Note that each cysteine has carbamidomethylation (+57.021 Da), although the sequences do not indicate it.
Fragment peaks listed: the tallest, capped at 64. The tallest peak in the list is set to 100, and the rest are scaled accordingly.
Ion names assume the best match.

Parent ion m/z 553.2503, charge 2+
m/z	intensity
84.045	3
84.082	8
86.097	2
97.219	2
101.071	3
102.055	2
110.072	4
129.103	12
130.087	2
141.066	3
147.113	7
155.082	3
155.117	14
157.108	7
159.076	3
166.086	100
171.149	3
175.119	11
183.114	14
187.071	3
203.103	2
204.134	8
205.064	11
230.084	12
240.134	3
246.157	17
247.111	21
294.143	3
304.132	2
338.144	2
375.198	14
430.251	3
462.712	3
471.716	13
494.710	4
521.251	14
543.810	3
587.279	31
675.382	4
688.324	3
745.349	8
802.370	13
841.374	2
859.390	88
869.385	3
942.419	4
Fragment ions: y1 +R (175.119), y2 +A (246.157), y3 +E (375.198), y5 +PD (587.279), y5^2+ (294.143), y6 +T (688.324), y7 +G (745.349), y8 +G (802.370), y9 +G (859.390), b2 +VM[+15.9949] (247.111), b3 +G (304.132), y1-H2O (157.108), y9-H2O (841.374), y10-H2O^2+ (494.710), b2-CH4SO (183.114), b3-CH4SO (240.134), precursor-CH4SO^2+ (521.251), int. GT-H2O (141.066), int. GT (159.076), int. M[+15.9949]G (205.064), Imm-E-H2O (84.045), Imm-E (102.055)
Possible peptides:
1. VM[+15.9949]GGGTPDEAR (confidence 0.99)
Calculated monoisotopic mass: 1104.4870 Da
Precursor error: -0.8 ppm
Share of listed intensity explained: 56%
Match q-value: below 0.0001
Protein match: glutathione transferase (MXAN_1427, Q1DCD9)
Precursor neutral mass: 1104.486 Da
Order not fixed by the main ion series: V1-M2, P7-D8

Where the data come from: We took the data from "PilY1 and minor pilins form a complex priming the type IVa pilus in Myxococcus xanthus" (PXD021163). Sample organism: Myxococcus xanthus DK 1622. The sample: strain: DK1622 derivative. The peptides come from proteins digested with trypsin. Data acquired on Q Exactive.